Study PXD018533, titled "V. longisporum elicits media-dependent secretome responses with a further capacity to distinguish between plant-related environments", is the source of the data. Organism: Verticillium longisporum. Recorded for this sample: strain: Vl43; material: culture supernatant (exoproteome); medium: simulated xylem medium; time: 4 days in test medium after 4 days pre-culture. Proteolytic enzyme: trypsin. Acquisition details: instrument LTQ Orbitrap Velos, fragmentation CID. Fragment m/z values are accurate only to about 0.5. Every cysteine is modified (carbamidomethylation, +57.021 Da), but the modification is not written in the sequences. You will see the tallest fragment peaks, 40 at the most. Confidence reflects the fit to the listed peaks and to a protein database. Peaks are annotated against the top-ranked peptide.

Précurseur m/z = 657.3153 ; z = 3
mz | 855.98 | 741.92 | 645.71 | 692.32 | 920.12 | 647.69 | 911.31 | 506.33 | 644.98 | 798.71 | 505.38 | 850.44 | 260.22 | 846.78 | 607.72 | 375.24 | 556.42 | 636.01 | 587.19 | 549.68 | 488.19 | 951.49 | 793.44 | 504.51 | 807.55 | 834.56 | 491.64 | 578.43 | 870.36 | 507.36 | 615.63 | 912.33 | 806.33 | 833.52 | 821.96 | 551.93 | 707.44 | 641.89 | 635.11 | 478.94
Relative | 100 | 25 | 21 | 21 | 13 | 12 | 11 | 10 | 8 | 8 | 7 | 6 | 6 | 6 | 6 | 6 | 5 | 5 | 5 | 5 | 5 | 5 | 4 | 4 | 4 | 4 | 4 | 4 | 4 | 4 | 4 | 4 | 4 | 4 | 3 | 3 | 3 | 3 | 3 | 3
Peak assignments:
m/z 855.98: y16++
m/z 741.92: y14++
m/z 692.32: y6+
m/z 920.12: y17++
m/z 911.31: y17-H2O++ or y17-NH3++
m/z 798.71: y15++
m/z 850.44: y8+
m/z 260.22: b2+
m/z 375.24: b3+
m/z 636.01: y12++
m/z 587.19: b5+
m/z 488.19: b4+
m/z 951.49: y9+
m/z 793.44: y7+
m/z 578.43: y11++
Peptide: MQDIVLDGFTGTTSGHYK
Probability correct: 99%
Elemental formula: C86H132N22O29S; Calculated monoisotopic mass: 1968.9251 Da; Error: -0.5 ppm; Intensity explained: 62%; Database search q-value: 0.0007; Residues whose order the peaks leave open: G8-F9, T13-K18